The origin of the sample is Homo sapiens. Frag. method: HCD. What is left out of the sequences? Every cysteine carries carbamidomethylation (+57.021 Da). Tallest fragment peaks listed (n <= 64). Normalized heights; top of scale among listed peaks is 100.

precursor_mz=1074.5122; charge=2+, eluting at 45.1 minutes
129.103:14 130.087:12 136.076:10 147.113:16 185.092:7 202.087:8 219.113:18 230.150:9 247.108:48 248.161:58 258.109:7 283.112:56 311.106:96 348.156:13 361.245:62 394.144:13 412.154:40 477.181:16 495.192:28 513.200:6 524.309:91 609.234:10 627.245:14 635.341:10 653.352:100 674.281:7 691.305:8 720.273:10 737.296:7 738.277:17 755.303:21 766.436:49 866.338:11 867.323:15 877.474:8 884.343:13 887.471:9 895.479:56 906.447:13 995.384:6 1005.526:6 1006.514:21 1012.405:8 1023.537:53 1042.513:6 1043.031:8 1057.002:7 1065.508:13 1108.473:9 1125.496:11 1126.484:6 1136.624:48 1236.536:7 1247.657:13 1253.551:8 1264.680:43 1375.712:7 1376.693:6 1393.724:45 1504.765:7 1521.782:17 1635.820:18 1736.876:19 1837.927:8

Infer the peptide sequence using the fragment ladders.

Precursor m/z 1074.5122 at 2+ works out to 2147.010 Da neutral mass.

y series from the C-terminal end, starting value H2O + H+ (19.018):
y1 147.113: +128.095 = K
y2 248.161: +101.048 = T
y3 361.245: +113.084 = L/I
y4 524.309: +163.064 = Y
y5 653.352: +129.043 = E
y6 766.436: +113.084 = L/I
y7 895.479: +129.043 = E
y8 1023.537: +128.058 = Q
y9 1136.624: +113.087 = L/I
y10 1264.680: +128.056 = Q
y11 1393.724: +129.044 = E
y12 1521.782: +128.058 = Q
y13 1635.820: +114.038 = N
y14 1736.876: +101.056 = T
y15 1837.927: +101.051 = T
MH+ - last y ion: 310.09 = possibly M(+15.99) + Y

The b ions, taken from the N-terminus, build up from a proton (1.007):
b2 311.106: +310.099 = possibly M(+15.99) + Y
b3 412.154: +101.048 = T
b4 513.200: +101.046 = T
b5 627.245: +114.045 = N
b6 755.303: +128.058 = Q
b7 884.343: +129.040 = E
b8 1012.405: +128.062 = Q
b9 1125.496: +113.091 = L/I
b10 1253.551: +128.055 = Q

These steps get as far as <gap 310.099>TTNQEQLQELEYLTK, leaving the gaps open. I and L are not distinguished.

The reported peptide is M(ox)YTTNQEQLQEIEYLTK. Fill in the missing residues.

310.099 Da is M(ox)Y, whose residues add up to 310.099.
Calculated mass 2147.009 Da; observed 2147.010 Da.

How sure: 0.99
Interpreted peaks: y1 = 147.11, y2 = 248.16, y3 = 361.25, y4 = 524.31, y5 = 653.35, y6 = 766.44, y7 = 895.48, y8 = 1023.54, y9 = 1136.62, y10 = 1264.68, y11 = 1393.72, y12 = 1521.78, y13 = 1635.82, y14 = 1736.88, y15 = 1837.93, b2 = 311.11, b3 = 412.15, b4 = 513.20, b5 = 627.25, b6 = 755.30, b7 = 884.34, b8 = 1012.41, b9 = 1125.50, b10 = 1253.55, y1-H2O = 129.10, y1-NH3 = 130.09, y2-H2O = 230.15, y5-H2O = 635.34, y7-H2O = 877.47, y8-H2O = 1005.53, y8-NH3 = 1006.51, y10-NH3 = 1247.66, y11-H2O = 1375.71, y11-NH3 = 1376.69, y12-NH3 = 1504.77, b2-CH4SO = 247.11, b3-CH4SO = 348.16, b3-H2O = 394.14, b4-H2O = 495.19, b5-H2O = 609.23, b6-CH4SO = 691.31, b6-H2O = 737.30, b6-NH3 = 738.28, b7-H2O = 866.34, b7-NH3 = 867.32, b8-NH3 = 995.38, b9-NH3 = 1108.47, a2 = 283.11, precursor-CH4SO^2 = 1042.51, precursor-H2O^2 = 1065.51, int(QE) = 258.11, immonium Y = 136.08